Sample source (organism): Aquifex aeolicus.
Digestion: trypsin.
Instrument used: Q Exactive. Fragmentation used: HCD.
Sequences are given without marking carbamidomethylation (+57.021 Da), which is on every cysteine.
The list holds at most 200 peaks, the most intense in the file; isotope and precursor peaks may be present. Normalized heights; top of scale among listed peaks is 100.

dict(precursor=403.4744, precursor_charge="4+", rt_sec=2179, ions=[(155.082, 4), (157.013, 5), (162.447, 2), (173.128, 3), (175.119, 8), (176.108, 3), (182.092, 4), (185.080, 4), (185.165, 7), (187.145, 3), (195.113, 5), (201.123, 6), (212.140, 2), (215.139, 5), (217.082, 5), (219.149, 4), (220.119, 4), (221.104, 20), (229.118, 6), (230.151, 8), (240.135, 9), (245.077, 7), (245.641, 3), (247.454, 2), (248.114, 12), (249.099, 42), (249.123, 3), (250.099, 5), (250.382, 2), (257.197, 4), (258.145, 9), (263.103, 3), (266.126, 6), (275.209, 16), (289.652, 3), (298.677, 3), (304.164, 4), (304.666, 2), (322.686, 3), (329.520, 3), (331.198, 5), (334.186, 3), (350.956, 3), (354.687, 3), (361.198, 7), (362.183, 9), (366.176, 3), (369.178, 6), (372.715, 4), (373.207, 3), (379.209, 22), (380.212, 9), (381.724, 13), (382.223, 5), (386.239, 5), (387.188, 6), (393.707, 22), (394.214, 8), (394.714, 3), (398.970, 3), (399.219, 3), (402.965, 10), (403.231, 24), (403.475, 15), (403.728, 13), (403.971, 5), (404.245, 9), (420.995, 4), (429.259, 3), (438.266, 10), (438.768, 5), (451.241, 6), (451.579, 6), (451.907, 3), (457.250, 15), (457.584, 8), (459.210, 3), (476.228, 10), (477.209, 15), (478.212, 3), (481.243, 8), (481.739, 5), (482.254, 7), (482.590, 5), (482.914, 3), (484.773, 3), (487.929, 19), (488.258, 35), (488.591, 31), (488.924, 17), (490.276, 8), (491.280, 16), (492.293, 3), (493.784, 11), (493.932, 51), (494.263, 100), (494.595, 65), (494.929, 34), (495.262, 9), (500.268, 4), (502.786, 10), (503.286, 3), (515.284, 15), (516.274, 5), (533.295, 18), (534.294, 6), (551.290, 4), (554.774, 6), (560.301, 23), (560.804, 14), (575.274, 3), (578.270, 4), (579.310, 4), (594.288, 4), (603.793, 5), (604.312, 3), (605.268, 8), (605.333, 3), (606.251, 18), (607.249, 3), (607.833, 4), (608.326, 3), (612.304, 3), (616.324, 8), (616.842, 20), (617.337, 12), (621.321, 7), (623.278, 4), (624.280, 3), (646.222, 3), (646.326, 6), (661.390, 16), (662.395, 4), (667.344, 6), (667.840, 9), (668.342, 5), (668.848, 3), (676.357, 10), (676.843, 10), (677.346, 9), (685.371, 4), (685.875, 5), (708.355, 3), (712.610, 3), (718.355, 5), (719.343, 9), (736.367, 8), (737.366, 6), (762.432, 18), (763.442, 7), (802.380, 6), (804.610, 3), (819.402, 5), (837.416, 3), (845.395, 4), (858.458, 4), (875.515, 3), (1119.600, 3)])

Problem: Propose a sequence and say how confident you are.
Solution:
#1 IQHIDELTKEEKK - 99%

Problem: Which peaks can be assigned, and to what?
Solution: 275.209 y2 | 533.295 y4 | 661.390 y5 | 331.198 y5^2+ | 762.432 y6 | 381.724 y6^2+ | 875.515 y7 | 438.266 y7^2+ | 502.786 y8^2+ | 1119.600 y9 | 560.301 y9^2+ | 616.842 y10^2+ | 685.371 y11^2+ | 457.250 y11^3+ | 379.209 b3 | 492.293 b4 | 304.164 b5^2+ | 736.367 b6 | 257.197 y2-H2O | 386.239 y3-H2O | 515.284 y4-H2O | 516.274 y4-NH3 | 258.145 y4-H2O^2+ | 322.686 y5-NH3^2+ | 372.715 y6-H2O^2+ | 373.207 y6-NH3^2+ | 429.259 y7-H2O^2+ | 493.784 y8-H2O^2+ | 551.290 y9-H2O^2+ | 607.833 y10-H2O^2+ | 608.326 y10-NH3^2+ | 676.357 y11-H2O^2+ | 361.198 b3-H2O | 362.183 b3-NH3 | 718.355 b6-H2O | 719.343 b6-NH3 | 398.970 precursor-H2O^4+ | 399.219 precursor-NH3^4+ | 403.475 precursor^4+ | 187.145 LT-CO internal | 201.123 ID-CO internal | 212.140 TK-H2O internal | 215.139 LT internal | 217.082 DE-CO internal | 229.118 ID internal | 230.151 TK internal | 245.077 DE internal | 266.126 QH internal | 366.176 HID internal | 369.178 KEE-H2O internal | 387.188 KEE internal | 459.210 DELT internal | 304.666 b5^2+ 13C | 380.212 b3 13C | 382.223 y6^2+ 13C | 403.728 precursor^4+ 13C | 438.768 y7^2+ 13C | 457.584 y11^3+ 13C | 503.286 y8^2+ 13C | 534.294 y4 13C | 560.804 y9^2+ 13C | 662.395 y5 13C | 685.875 y11^2+ 13C | 737.366 b6 13C | 763.442 y6 13C